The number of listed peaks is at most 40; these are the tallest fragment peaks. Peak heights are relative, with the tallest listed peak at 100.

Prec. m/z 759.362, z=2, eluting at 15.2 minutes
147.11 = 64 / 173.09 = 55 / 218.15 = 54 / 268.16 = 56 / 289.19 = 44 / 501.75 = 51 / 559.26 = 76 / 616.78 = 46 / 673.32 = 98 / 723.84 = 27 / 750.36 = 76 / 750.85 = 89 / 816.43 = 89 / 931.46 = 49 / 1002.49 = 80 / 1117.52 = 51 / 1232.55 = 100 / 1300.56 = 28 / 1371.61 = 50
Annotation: 147.11 = y1 +K, 218.15 = y2 +A, 289.19 = y3 +A, 816.43 = y7, 931.46 = y8 +D, 1002.49 = y9 +A, 501.75 = y9++, 1117.52 = y10 +D, 559.26 = y10++, 1232.55 = y11 +D, 616.78 = y11++, 673.32 = y12++ +L, 723.84 = y13++ +T, 173.09 = b2 +AT, 1300.56 = b12, 1371.61 = b13 +A, 268.16 = b3-H2O, 750.36 = prec-H2O++, 750.85 = prec-NH3++
Best candidate: ATLDDADQNREAAK
ID confidence: near certain, 99%
Mods: none
Elemental formula: C60H100N20O26
Calculated mass: 1516.7118 Da
Residues the ladder does not order: Q8-E11

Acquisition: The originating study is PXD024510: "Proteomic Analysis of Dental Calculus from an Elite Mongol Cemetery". Recorded for this sample: organism: Homo sapiens; material: dental calculus (archaeological); extract: SP3 protein extraction, trypsin digest. Protease for the digest: trypsin. Measurements were performed with Q Exactive as the instrument.